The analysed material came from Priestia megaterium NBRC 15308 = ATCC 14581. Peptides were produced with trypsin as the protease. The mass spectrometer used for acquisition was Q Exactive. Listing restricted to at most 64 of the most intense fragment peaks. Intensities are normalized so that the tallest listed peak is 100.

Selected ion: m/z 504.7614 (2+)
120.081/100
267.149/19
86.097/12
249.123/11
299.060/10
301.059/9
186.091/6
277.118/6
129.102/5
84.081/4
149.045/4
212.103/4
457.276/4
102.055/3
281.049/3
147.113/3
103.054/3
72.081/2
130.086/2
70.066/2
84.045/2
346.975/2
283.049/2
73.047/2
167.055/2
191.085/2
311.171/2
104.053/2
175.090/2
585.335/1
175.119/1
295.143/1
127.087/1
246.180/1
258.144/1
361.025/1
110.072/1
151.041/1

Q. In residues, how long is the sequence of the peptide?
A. 9 residues in total.

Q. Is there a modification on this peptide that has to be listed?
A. None to report.

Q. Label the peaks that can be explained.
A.
- y1+, 147.11
- y2+, 246.18
- y4+, 457.28
- y6+, 585.34
- b2+, 295.14
- y1-H2O+, 129.10
- y1-NH3+, 130.09
- a2+, 267.15
- internal PN, 212.10
- internal FE-CO, 249.12
- internal FE, 277.12
- internal PNV, 311.17
- P immonium, 70.07
- V immonium, 72.08
- E-H2O immonium, 84.05
- K-NH3 immonium, 84.08
- E immonium, 102.06
- F immonium, 120.08

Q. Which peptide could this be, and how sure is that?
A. FFEGAPNVK [0.99]

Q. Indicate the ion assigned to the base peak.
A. The ion F immonium accounts for m/z 120.081: the immonium ion of phenylalanine.

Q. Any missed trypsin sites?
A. Zero missed sites.